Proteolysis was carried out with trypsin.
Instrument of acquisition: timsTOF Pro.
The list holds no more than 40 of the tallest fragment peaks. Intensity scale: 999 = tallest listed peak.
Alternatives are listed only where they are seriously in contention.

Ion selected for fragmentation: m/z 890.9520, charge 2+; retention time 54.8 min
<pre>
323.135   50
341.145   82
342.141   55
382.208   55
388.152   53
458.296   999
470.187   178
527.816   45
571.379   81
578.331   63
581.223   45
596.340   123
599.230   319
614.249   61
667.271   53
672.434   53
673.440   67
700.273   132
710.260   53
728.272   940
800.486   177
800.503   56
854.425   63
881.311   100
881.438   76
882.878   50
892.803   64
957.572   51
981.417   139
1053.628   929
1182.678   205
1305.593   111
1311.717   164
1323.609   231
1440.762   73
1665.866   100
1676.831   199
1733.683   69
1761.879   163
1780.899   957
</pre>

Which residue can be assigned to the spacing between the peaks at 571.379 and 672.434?
Spacing 101.055 -> threonine (T), residue mass 101.048.

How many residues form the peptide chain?
Number of residues: 16.

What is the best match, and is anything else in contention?
1. DPQEEEPGVQTIPLTK, 0.99

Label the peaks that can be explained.
323.14 → b3-18
341.15 → b3
382.21 → internal-PGVQ
458.30 → y4
470.19 → b4
571.38 → y5
581.22 → b5-18
596.34 → internal-PGVQTI
599.23 → b5
672.43 → y6
700.27 → a6
710.26 → b6-18
728.27 → b6
800.49 → y7
981.42 → b9
1053.63 → y10
1182.68 → y11
1305.59 → b12-18
1311.72 → y12
1323.61 → b12
1440.76 → y13
1665.87 → y15
1780.90 → parent

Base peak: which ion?
The ion at m/z 458.296 is y4, corresponding to the last 4 residues (PLTK), charge 1+.